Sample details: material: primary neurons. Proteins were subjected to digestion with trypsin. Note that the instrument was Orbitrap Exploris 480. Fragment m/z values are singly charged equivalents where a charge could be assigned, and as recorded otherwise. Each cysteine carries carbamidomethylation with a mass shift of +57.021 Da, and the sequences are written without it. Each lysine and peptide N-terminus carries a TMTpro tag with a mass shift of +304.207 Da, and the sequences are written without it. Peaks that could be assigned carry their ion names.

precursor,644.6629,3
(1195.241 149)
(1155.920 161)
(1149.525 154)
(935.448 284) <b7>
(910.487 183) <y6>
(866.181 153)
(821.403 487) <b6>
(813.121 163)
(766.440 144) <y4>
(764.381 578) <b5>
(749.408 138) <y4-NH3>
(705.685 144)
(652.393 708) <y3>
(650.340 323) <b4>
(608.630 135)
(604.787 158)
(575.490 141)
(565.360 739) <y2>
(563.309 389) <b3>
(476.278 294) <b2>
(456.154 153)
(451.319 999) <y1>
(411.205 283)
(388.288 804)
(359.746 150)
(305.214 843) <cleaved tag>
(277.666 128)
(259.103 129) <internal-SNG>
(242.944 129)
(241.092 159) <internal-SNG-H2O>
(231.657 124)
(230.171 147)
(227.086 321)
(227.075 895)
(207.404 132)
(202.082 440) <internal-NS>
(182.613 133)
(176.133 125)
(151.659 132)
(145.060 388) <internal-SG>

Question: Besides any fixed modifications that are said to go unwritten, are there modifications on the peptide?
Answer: Modifications to report: none.

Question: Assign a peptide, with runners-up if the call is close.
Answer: GNSSNGNSGSNSNK, probability 99%

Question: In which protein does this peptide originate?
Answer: THO complex subunit 2 (Thoc2, A0A0G2K8V3), residues 1251 to 1264.

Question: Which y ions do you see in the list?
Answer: y1, y2, y3, y4 and y6.